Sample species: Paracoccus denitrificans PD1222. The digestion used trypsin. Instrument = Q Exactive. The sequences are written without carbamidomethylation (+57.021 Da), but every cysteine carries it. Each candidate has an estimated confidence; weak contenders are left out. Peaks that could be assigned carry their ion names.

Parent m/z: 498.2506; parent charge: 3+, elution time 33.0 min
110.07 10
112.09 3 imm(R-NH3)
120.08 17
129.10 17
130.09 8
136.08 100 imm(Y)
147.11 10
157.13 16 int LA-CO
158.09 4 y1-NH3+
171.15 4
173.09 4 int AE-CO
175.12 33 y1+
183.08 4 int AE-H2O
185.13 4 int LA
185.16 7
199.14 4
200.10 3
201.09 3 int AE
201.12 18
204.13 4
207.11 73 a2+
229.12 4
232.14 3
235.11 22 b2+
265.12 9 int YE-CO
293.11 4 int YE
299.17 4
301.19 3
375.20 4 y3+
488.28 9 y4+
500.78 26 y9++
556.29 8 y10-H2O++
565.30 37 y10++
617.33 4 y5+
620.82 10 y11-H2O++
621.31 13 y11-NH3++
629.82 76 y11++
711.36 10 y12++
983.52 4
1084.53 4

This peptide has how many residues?
Peptide length = 13 residues.

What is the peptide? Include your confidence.
  AYEEGGRLELAER | very strong

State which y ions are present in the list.
y1, y3, y4, y5, y9, y10, y11 and y12.